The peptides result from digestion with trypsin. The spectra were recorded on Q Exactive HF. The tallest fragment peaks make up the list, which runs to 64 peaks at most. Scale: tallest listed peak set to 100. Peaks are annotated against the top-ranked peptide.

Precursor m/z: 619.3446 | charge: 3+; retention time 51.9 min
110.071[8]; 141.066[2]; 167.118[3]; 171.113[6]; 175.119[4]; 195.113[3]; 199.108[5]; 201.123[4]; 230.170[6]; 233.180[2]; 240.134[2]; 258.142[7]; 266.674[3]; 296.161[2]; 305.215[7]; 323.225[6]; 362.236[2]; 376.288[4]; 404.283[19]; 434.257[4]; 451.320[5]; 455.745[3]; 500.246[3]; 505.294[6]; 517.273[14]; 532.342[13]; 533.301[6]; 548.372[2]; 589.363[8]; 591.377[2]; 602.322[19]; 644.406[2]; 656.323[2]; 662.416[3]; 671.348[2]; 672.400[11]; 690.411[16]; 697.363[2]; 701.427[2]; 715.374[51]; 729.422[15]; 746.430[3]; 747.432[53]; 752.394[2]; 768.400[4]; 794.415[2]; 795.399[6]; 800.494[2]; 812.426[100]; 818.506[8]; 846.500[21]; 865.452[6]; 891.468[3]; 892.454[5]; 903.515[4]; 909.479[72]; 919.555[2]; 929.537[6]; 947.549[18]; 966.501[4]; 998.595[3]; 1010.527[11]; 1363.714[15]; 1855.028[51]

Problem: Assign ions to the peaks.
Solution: 175.119 (y1 +R), 517.273 (y5), 715.374 (y7 +PT), 812.426 (y8 +P), 909.479 (y9 +P), 1010.527 (y10 +T), 404.283 (b1 +[TMTpro]-V), 532.342 (b2 +Q), 589.363 (b3 +G), 690.411 (b4 +T), 747.432 (b5 +G), 846.500 (b6 +V), 947.549 (b7 +T), 500.246 (y5-NH3), 697.363 (y7-H2O), 794.415 (y8-H2O), 795.399 (y8-NH3), 891.468 (y9-H2O), 892.454 (y9-NH3), 672.400 (b4-H2O), 729.422 (b5-H2O), 929.537 (b7-H2O), 376.288 (a1), 662.416 (a4), 818.506 (a6), 919.555 (a7), 167.118 (internal PP-CO), 171.113 (internal TP-CO), 195.113 (internal PP), 199.108 (internal TP), 201.123 (internal VT), 296.161 (internal TPP), 305.215 (cleaved tag)

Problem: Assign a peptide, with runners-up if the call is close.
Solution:
  [TMTpro]-VQGTGVTPPPTPSGTR (almost certain)

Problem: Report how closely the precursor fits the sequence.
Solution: Error -0.2 ppm vs. calculated m/z 619.3447.